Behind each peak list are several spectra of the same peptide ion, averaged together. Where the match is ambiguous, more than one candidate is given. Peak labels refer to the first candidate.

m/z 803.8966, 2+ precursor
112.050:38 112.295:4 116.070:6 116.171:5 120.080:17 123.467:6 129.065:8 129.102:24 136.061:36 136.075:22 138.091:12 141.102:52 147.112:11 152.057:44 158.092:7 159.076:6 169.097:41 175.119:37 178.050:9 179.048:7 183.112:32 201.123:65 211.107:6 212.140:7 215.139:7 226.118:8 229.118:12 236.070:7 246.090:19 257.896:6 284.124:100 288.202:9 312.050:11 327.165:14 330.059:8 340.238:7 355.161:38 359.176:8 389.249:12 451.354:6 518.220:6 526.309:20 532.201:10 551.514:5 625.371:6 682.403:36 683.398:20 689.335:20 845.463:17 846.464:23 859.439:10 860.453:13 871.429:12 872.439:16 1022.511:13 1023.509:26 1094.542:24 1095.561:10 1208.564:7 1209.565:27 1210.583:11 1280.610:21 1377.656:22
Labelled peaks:
imm. Y: 136.075
y1-NH3: 158.092
y1: 175.119
a2: 201.123
b2-H2O: 211.107
b2: 229.118
internal PAD: 284.124
y2: 288.202
internal PADA: 355.161
y3: 389.249
y4: 526.309
y5: 625.371
y6: 682.403
y6 13C: 683.398
y7: 845.463
y9: 1095.561
y10: 1210.583
Candidates, best first:
1) EVPADAY(+15.99)YGVHTLR - 99%
Mods: oxidation on Y7
Chemical formula: C72H107N19O23
Protein match: Aspartate ammonia-lyase (aspA, P0AC38)
Taxon: Escherichia coli
Residues whose order the peaks leave open: E1-V2, P3-A4, A6-Y7

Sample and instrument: This sample is of Escherichia coli origin. The spectra were recorded with HCD fragmentation.